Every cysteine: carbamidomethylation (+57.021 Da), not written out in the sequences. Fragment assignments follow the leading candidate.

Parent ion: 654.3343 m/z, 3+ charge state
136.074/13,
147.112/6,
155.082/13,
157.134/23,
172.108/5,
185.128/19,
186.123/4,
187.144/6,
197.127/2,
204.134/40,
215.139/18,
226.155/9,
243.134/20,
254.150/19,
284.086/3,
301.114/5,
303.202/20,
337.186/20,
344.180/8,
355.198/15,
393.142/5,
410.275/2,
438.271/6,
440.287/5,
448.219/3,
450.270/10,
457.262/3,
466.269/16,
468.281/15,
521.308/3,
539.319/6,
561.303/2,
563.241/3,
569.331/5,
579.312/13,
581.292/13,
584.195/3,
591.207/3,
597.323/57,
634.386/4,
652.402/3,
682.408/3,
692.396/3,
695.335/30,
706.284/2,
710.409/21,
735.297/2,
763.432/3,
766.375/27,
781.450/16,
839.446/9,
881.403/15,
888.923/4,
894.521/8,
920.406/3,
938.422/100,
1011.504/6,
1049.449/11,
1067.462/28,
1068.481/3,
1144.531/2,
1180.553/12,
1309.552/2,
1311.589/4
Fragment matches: {"147.112": "y1", "204.134": "y2", "303.202": "y3", "466.269": "y4", "581.292": "y5", "695.335": "y6", "766.375": "y7", "881.403": "y8", "938.422": "y9", "1067.462": "y10", "1180.553": "y11", "185.128": "b2", "438.271": "b5", "539.319": "b6", "652.402": "b7", "781.450": "b8", "894.521": "b9", "186.123": "y2-H2O", "920.406": "y9-H2O", "1049.449": "y10-H2O", "521.308": "b6-H2O", "634.386": "b7-H2O", "763.432": "b8-H2O", "157.134": "a2", "410.275": "a5", "155.082": "internal-PG", "187.144": "internal-TL-CO", "197.127": "internal-TL-H2O", "215.139": "internal-TL", "243.134": "internal-LE", "254.150": "internal-PGV", "301.114": "internal-DAN", "344.180": "internal-TLE", "355.198": "internal-PGVT", "393.142": "internal-NDY", "457.262": "internal-TLEL", "468.281": "internal-PGVTL", "597.323": "internal-PGVTLE", "136.074": "Imm-Y"}
Rank 1: LAPGVTLELEGDANDYVGK - 99%
Mods: none
Molecular formula: C86H137N21O31
Calculated mass: 1959.9789 Da
Precursor mass error: +1.1 ppm
Intensity explained: 81%
Cleavages seen: 15 of 18
Protein's organism: Sordaria macrospora
Observed mass: 1959.981 Da
Termini: one end was not made by the enzyme
Stretches of unproven order: L1-A2, P3-V5

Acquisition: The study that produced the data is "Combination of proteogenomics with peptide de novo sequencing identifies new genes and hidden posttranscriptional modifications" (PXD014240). Material from Sordaria macrospora was analysed. Conditions of this sample: strain: R19027 (wild type); genotype: wild type; genome: PRJNA391581; material: mycelium; time: 7 days; medium: BMM liquid medium; method: trypsin digestion, pH 8. The peptides come from proteins digested with trypsin.